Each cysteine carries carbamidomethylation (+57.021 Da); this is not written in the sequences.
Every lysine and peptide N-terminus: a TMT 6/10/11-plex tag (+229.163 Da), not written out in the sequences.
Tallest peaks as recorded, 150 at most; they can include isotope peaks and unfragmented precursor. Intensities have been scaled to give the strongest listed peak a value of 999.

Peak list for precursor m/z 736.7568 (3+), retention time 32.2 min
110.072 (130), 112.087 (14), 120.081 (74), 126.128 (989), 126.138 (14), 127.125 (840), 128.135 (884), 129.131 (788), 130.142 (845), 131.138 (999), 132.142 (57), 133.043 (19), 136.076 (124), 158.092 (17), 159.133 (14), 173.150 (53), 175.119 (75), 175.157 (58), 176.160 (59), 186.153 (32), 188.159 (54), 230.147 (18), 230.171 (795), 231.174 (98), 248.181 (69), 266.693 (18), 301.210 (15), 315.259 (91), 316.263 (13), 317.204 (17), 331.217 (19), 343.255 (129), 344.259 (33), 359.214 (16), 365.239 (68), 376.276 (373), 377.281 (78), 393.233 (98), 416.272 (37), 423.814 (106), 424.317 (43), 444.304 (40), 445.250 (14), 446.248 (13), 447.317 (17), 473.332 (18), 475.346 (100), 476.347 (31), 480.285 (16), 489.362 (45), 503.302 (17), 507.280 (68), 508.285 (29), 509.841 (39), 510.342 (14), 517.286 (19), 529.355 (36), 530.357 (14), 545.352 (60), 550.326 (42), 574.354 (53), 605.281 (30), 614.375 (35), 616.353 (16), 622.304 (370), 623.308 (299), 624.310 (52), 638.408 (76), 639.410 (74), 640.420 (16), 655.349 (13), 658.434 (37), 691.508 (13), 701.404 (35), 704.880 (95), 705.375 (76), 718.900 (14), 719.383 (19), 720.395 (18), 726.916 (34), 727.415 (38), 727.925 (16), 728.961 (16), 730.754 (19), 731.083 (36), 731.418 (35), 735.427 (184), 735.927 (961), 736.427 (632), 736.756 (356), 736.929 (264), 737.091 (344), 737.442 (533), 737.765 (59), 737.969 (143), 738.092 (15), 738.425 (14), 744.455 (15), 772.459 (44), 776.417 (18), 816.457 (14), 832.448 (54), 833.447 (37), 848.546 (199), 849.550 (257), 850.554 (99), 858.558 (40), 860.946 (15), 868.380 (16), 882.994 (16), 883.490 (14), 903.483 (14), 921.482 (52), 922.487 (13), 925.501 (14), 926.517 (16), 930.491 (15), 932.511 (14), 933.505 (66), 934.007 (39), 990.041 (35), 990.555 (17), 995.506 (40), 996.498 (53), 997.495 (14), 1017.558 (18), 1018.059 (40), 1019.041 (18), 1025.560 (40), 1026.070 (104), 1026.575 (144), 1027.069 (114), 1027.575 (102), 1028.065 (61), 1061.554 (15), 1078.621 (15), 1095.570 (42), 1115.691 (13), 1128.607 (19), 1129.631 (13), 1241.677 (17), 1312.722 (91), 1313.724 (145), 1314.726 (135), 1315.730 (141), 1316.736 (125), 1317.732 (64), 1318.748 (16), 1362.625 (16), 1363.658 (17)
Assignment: LTTINCEEGDKLK - firm, 99%
Molecular formula: C87[13C]12H169N20[15N]3O30S | Theoretical neutral mass: 2207.2440 Da | Matched intensity: 51% | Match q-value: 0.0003 | Protein match: Gamma-interferon-inducible protein 16 (IFI16, Q16666) | Protein positions: 722-734 | Taxon: Homo sapiens
Annotation:
* 126.128 = reporter
* 127.125 = reporter
* 128.135 = reporter
* 129.131 = reporter
* 130.142 = reporter
* 131.138 = reporter
* 132.142 = reporter isotope
* 133.043 = imm C(cam)
* 230.171 = intact tag
* 231.174 = intact tag isotope
* 315.259 = a1
* 316.263 = a1 isotope
* 343.255 = b1
* 344.259 = b1 isotope
* 376.276 = y1
* 377.281 = y1 isotope
* 423.814 = y3 2+
* 424.317 = y3 2+ isotope
* 444.304 = b2
* 489.362 = y2
* 509.841 = y5 2+
* 510.342 = y5 2+ isotope
* 545.352 = b3
* 574.354 = y6 2+
* 658.434 = b4
* 718.900 = y8 2+
* 730.754 = prec-H2O 3+
* 731.083 = prec-NH3 3+
* 731.418 = prec-NH3 3+ isotope
* 736.756 = prec 3+
* 737.091 = prec 3+ isotope
* 832.448 = y10 2+
* 882.994 = y11 2+
* 883.490 = y11 2+ isotope
* 932.511 = b6
* 933.505 = y12 2+
* 934.007 = y12 2+ isotope
* 1061.554 = b7
* 1362.625 = b10

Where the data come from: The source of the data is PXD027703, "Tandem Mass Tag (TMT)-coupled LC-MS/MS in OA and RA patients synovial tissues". In terms of species, the sample is from Homo sapiens. Enzyme: trypsin. The spectra come from Q Exactive, and fragmentation was by HCD.